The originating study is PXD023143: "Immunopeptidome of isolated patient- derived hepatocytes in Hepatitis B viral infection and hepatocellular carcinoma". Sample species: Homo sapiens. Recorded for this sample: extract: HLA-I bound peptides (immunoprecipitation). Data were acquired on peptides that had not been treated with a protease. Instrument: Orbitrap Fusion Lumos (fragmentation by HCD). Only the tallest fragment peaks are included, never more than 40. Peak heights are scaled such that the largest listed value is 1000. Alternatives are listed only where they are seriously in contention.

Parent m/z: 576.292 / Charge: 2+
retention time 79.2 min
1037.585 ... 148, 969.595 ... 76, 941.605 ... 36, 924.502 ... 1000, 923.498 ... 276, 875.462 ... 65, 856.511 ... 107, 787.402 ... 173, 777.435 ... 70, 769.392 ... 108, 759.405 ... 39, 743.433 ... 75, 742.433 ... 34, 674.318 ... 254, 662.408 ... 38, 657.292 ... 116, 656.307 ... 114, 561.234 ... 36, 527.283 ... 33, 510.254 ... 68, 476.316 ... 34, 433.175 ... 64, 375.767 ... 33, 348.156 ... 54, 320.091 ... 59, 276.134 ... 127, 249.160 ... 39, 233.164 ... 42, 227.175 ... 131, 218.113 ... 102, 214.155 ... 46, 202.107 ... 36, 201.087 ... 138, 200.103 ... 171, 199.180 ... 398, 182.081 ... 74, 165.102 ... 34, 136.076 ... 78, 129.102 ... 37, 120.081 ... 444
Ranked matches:
1. QLLDGM[+15.9949]IFQA [probable, 90%]
Mods: oxidation on M6
Chemical formula: C51H82N12O16S
Matched intensity: 40%
Backbone bonds with an ion: 4 of 9
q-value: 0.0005
From protein: WASH complex subunit 4 (WASHC4, Q2M389)
Location: 254-263
Protein's organism: Homo sapiens
Residues the ladder does not order: Q1-G5, Q9-A10
Ions assigned:
ion	m/z
imm(F)	120.081
y2-H2O	200.103
y2-NH3	201.087
a2	214.155
y2	218.113
int(DGM[+15.9949])	320.091
y3-NH3	348.156
int(LDGM[+15.9949])	433.175
b5-NH3	510.254
b5	527.283
b6-H2O	656.307
b6-NH3	657.292
b6	674.318
a7	759.405
b7-H2O	769.392
b7	787.402